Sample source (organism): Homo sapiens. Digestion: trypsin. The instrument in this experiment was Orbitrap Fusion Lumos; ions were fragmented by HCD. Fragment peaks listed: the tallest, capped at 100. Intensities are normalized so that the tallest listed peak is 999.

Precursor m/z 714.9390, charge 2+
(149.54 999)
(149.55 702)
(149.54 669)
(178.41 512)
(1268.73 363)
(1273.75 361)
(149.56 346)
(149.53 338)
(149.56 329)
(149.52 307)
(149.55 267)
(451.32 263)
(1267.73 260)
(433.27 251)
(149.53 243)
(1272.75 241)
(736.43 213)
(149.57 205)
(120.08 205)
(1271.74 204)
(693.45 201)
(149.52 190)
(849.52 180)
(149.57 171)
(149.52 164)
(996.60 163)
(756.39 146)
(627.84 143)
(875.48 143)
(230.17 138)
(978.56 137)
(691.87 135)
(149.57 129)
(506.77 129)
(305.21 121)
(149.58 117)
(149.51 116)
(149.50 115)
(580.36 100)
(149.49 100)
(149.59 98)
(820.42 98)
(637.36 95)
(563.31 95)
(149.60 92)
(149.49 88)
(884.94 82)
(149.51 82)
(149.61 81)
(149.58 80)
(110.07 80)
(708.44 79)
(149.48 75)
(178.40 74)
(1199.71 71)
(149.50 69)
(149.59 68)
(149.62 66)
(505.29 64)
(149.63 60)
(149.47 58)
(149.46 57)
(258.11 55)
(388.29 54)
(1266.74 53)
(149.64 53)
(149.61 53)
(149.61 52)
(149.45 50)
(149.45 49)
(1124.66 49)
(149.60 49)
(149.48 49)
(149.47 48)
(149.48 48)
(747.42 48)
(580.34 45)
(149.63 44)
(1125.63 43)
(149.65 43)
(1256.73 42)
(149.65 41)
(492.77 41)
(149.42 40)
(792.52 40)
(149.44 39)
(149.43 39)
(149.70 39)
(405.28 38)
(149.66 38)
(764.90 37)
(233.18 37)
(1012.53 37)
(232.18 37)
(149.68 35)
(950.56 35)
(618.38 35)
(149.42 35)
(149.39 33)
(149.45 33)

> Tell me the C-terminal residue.
K, that is, lysine.

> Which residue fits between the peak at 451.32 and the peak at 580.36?
Peak-to-peak difference 129.04; matches glutamate (E), residue mass 129.04.

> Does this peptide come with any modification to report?
Yep: a TMTpro tag on the N-terminus and a TMTpro tag on K7.

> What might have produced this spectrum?
(+304.21)-QFGVLEK(+304.21) (prob. 0.99)

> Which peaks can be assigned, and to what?
451.32 y1 +K(+304.21), 580.36 y2 +E, 693.45 y3 +L, 792.52 y4 +V, 996.60 y6 +FG, 433.27 b1 +(+304.21)-Q, 580.34 b2 +F, 637.36 b3 +G, 736.43 b4 +V, 978.56 b6 +LE, 563.31 b2-NH3, 405.28 a1, 708.44 a4, 950.56 a6, 120.08 imm(F), 305.21 whole tag

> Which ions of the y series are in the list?
y1, y2, y3, y4 and y6.